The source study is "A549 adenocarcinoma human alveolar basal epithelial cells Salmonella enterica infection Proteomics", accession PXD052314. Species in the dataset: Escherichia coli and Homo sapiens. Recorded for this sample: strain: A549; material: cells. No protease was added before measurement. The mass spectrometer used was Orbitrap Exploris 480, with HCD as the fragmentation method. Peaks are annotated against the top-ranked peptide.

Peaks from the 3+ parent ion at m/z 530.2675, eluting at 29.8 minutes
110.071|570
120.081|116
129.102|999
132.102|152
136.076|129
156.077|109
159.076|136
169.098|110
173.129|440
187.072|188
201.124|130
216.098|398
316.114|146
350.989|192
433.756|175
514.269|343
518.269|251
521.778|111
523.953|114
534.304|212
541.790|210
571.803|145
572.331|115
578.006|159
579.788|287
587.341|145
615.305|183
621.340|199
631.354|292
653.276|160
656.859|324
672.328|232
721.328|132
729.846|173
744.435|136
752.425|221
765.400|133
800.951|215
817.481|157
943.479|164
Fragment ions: 132.102 (y1), 216.098 (b2), 514.269 (b10(2+)), 579.788 (b11(2+)), 615.305 (b12(2+)), 672.328 (b13(2+))
Possible sequences: {"SQAEKNRAAAMANNL": "90%"}
Elemental formula: C63H109N23O23S
Calculated monoisotopic mass: 1587.7787 Da
Precursor mass error: +1.2 ppm
Bond coverage: 6 of 14
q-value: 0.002
Source protein: RNA-binding protein 39 (RBM39, Q14498)
Taxon: Homo sapiens
Order not shown by the fragments: S1-Q2, A3-A10